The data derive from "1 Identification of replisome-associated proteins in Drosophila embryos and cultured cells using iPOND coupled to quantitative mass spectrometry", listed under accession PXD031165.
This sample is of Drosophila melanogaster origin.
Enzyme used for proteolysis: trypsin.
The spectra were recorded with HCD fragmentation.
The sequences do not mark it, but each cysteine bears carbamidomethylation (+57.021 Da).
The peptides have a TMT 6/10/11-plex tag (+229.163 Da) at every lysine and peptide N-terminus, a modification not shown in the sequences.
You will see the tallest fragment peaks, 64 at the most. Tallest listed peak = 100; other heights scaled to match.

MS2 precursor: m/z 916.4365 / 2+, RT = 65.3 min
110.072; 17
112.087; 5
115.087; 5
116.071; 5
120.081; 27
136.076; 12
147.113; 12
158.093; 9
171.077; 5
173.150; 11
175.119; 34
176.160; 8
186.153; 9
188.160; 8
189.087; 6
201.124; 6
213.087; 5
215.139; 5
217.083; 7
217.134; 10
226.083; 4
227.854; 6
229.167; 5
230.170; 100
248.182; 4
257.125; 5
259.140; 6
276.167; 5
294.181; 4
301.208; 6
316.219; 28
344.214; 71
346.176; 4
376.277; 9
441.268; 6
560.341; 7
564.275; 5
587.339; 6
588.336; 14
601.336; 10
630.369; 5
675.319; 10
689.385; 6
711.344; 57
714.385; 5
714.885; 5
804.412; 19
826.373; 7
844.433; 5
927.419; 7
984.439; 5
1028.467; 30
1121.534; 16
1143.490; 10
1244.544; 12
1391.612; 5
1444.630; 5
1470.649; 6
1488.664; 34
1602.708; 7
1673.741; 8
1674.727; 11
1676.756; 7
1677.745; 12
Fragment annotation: 175.119 = y1 +R | 276.167 = y2 +T | 564.275 = y6 | 711.344 = y7 +F | 826.373 = y8 +D | 927.419 = y9 +T | 1028.467 = y10 +T | 1143.490 = y11 +D | 1244.544 = y12 +T | 1391.612 = y13 +F | 1488.664 = y14 +P | 344.214 = b1 +N | 441.268 = b2 +P | 588.336 = b3 +F | 689.385 = b4 +T | 804.412 = b5 +D | 1121.534 = b8 +TTD | 158.093 = y1-NH3 | 259.140 = y2-NH3 | 346.176 = y3-NH3 | 1470.649 = y14-H2O | 316.219 = a1 | 560.341 = a3 | 171.077 = ST-H2O internal | 189.087 = ST internal | 217.083 = TD internal | 112.087 = immonium R-NH3 | 120.081 = immonium F | 230.170 = whole tag
Likeliest peptide: NPFTDTTDFSGGSTR
Confidence in the match: very strong, 99%
Mods: only the fixed ones; Theoretical neutral mass: 1830.8587 Da; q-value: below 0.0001; Organism: Drosophila melanogaster; Order taken from the database: S10-S13